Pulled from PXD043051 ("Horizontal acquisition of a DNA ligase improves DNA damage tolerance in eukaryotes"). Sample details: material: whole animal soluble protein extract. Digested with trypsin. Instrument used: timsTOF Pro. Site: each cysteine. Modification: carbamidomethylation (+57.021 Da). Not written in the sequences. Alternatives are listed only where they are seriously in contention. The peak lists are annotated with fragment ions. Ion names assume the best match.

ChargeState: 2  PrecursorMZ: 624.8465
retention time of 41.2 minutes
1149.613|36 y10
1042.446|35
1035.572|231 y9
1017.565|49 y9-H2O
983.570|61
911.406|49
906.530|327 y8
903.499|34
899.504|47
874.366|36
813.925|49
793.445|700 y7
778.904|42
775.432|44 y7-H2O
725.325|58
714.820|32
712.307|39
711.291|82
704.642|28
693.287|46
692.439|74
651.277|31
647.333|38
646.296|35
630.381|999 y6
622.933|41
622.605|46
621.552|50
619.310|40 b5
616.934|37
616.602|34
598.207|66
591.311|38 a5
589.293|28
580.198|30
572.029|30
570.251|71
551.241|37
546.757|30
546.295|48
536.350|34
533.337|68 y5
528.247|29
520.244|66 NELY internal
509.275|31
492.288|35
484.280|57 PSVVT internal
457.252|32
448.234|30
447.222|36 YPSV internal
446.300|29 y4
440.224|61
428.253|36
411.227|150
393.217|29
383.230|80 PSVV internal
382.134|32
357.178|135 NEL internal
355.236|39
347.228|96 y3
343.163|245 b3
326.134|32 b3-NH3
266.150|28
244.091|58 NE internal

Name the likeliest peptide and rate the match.
#1 VNELYPSVVTK, probability 0.99

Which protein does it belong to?
Phosphoribosylglycinamide formyltransferase 1 (EDS130_LOCUS5271, A0A814LCH1, Adineta ricciae), residues 1107 to 1117 (other genes whose proteins hold it: 6).

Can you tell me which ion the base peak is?
The peak at m/z 630.381 comes from y6, that is, the last 6 residues (PSVVTK), charge 1+.